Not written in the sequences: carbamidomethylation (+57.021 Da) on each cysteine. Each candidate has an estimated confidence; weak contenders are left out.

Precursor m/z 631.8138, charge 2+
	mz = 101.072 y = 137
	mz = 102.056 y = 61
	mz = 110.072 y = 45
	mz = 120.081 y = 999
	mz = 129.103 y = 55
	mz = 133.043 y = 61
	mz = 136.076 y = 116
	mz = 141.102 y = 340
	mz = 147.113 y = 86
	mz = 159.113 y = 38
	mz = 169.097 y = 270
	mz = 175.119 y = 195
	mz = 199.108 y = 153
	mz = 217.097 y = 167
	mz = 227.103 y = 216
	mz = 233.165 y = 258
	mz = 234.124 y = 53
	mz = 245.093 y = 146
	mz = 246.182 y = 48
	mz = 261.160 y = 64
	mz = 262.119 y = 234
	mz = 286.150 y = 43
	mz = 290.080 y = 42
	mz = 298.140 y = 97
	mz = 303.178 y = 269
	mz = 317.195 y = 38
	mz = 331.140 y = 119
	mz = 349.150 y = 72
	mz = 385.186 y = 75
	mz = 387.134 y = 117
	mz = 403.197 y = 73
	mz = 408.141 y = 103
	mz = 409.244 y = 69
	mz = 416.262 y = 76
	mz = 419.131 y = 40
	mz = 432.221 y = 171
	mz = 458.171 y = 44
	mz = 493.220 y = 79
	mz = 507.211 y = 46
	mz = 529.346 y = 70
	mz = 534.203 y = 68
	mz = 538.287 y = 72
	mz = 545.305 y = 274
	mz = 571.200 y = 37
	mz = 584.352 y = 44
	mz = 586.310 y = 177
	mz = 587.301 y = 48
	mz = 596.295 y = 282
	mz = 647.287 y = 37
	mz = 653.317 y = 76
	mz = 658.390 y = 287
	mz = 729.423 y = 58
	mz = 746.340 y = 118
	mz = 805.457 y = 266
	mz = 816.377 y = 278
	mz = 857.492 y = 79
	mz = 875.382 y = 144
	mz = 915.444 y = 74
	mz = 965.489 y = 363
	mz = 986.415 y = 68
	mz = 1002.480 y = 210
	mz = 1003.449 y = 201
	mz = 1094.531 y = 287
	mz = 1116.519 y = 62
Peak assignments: 101.072 Imm-Q; 102.056 Imm-E; 120.081 Imm-F; 133.043 Imm-C(cam); 141.102 a_2; 169.097 b_2; 175.119 y_1; 199.108 int. PE-CO; 227.103 int. PE; 233.165 int. FI-CO; 261.160 int. FI; 286.150 y_2-NH3; 290.080 int. EC; 298.140 b_3; 303.178 y_2; 387.134 int. PEC; 432.221 y_3; 458.171 b_4; 534.203 int. PECF; 545.305 y_4; 596.295 y_9^2; 647.287 int. PECFI; 658.390 y_5; 805.457 y_6; 965.489 y_7; 1094.531 y_8
Interpretation: APECFIIEQR (secure, 99%)
Modifications: only the fixed ones; Chemical formula: C55H87N15O17S; Calculated mass: 1261.6125 Da; Share of listed intensity explained: 60%; Backbone bonds with an ion: 9 of 9; Species: Paracoccus denitrificans; Measured neutral mass: 1261.613 Da; Order not shown by the fragments: none
Probably mixed in: FNSVYDEYVK/2 at m/z 632.30, with 147.113 y_1; 246.182 y_2; 262.119 b_2; 349.150 b_3; 409.244 y_3; 538.287 y_4; 653.317 y_5; 816.377 y_6; 915.444 y_7; 1002.480 y_8; 1116.519 y_9

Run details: Species of origin: Paracoccus denitrificans PD1222. Experimental condition: strain: PD1222; material: cells; time: mid-exponential phase; extract: SDS lysate, tryptic peptides (SP3). The peptides come from proteins digested with trypsin. For these measurements the instrument was Q Exactive.